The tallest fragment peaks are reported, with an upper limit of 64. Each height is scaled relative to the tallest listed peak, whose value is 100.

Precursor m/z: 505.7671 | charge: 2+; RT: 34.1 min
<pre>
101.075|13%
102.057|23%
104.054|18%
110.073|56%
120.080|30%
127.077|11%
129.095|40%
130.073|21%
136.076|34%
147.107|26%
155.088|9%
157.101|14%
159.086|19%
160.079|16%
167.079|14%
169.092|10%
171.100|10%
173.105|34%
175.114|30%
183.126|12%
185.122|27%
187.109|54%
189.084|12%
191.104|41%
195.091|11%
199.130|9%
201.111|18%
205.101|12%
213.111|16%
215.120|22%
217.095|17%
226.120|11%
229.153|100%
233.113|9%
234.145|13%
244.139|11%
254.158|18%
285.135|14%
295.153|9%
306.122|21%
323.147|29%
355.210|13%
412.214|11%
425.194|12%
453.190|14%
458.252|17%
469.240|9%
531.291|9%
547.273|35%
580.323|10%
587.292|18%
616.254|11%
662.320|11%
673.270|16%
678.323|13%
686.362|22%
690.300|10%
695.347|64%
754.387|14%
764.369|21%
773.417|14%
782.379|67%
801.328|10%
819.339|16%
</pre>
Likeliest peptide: RPTPQDSPI, 98%
Error: +0.4 ppm
Intensity explained: 24%
Bonds covered: 5 of 8
Species: Homo sapiens
Observed mass: 1009.520 Da
Specificity: one end was not made by the enzyme
Stretches of unproven order: R1-P2, P4-Q5, P8-I9
Matched peaks:
<pre>
101.075|13% <n/a>
102.057|23% <n/a>
104.054|18% <n/a>
110.073|56% <n/a>
120.080|30% <n/a>
127.077|11% <n/a>
129.095|40% <n/a>
130.073|21% <n/a>
136.076|34% <n/a>
147.107|26% <n/a>
155.088|9% <n/a>
157.101|14% <n/a>
159.086|19% <n/a>
160.079|16% <n/a>
167.079|14% <n/a>
169.092|10% <n/a>
171.100|10% <n/a>
173.105|34% <n/a>
175.114|30% <n/a>
183.126|12% <n/a>
185.122|27% <n/a>
187.109|54% <n/a>
189.084|12% <n/a>
191.104|41% <n/a>
195.091|11% <n/a>
199.130|9% <n/a>
201.111|18% <n/a>
205.101|12% <n/a>
213.111|16% <n/a>
215.120|22% <n/a>
217.095|17% <n/a>
226.120|11% <n/a>
229.153|100% <y2>
233.113|9% <n/a>
234.145|13% <n/a>
244.139|11% <n/a>
254.158|18% <b2>
285.135|14% <n/a>
295.153|9% <n/a>
306.122|21% <n/a>
323.147|29% <n/a>
355.210|13% <b3>
412.214|11% <n/a>
425.194|12% <n/a>
453.190|14% <n/a>
458.252|17% <n/a>
469.240|9% <n/a>
531.291|9% <n/a>
547.273|35% <n/a>
580.323|10% <b5>
587.292|18% <n/a>
616.254|11% <n/a>
662.320|11% <n/a>
673.270|16% <n/a>
678.323|13% <b6-NH3>
686.362|22% <n/a>
690.300|10% <n/a>
695.347|64% <b6>
754.387|14% <a7>
764.369|21% <b7-H2O>
773.417|14% <n/a>
782.379|67% <b7>
801.328|10% <n/a>
819.339|16% <n/a>
</pre>

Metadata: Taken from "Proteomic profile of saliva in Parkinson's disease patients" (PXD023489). Sample organism: Homo sapiens. The study asks whether the salivary proteome differs between Parkinson's disease patients and age- and sex-matched healthy controls, as a potential source of biomarkers. Saliva from 24 patients and 15 controls was analysed by label-free LC-MS/MS, and upstream regulators were predicted. The sample: material: saliva. The enzyme used for digestion was trypsin. The instrument used was Q Exactive.